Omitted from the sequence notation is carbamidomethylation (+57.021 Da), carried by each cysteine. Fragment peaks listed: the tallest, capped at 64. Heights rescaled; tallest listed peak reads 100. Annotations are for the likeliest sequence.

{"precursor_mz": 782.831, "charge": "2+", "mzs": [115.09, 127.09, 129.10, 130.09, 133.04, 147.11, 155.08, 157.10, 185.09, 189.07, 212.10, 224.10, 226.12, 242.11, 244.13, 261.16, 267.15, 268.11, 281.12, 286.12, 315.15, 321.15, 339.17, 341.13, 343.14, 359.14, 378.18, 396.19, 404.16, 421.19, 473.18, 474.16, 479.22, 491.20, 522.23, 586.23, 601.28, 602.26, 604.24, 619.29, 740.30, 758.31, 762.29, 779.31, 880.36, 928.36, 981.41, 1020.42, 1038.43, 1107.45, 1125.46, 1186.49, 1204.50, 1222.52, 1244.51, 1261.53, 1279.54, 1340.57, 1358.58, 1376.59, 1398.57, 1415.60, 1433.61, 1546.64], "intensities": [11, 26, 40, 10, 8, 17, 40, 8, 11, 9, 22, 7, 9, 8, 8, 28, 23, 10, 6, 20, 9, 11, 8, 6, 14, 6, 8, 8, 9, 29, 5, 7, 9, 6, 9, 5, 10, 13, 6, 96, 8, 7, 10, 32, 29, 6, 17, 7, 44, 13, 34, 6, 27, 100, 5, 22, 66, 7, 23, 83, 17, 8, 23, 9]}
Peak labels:
1222.52 y11
619.29 y5
1376.59 y13
1279.54 y12
1038.43 y9
155.08 int. GP
129.10 y1-18
1125.46 y10
779.31 y6
880.36 y7
421.19 y3
261.16 y2
1204.50 y11-18
127.09 int. GP-28
1358.58 y13-18
1433.61 y14
1261.53 y12-18
212.10 int. GPG
286.12 b3
981.41 y8
147.11 y1
343.14 b4
1107.45 y10-18
602.26 y5-17
185.09 int. PS
268.11 b3-18
130.09 y1-17
762.29 y6-17
601.28 y5-18
522.23 y4
404.16 y3-17
315.15 a4
189.07 b2
242.11 int. GPS
157.10 int. PS-28
244.13 y2-17
133.04 C(cam) immonium
339.17 int. PGPS
1415.60 y14-18
396.19 int. PGPSG
1020.42 y9-18
224.10 int. GPS-18
359.14 int. TCP
341.13 int. TCP-18
604.24 int. PSGTTC
928.36 b10-18
473.18 int. PTCN
Leading candidate: MGPGPSGTTCPTCNK
Posterior probability: 99%
Not ruled out: none found
Modified residues: only the fixed ones
Theoretical neutral mass: 1563.6480 Da
Intensity explained: 87%
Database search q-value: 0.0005
Source protein: Lipopolysaccharide-induced tumor necrosis factor-alpha factor (LOC118262743, A0A2H1W2I3)
Protein positions: 66-80
Species: Spodoptera frugiperda
Measured neutral mass: 1563.647 Da

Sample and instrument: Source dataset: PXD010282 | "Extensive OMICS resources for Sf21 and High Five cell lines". The study's record names Spodoptera frugiperda and Trichoplusia ni. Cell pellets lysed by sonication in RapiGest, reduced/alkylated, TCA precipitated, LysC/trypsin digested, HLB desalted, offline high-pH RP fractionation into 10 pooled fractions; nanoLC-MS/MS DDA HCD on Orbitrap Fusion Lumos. Recorded for this sample: strain: Sf21; material: cells; extract: tryptic peptides, high pH reversed-phase prefractionated; method: MaxQuant Andromeda peak list, HCD FTMS. Cleaved with trypsin. Multiply charged fragments may be listed at their singly charged m/z, since the data were charge-deconvoluted.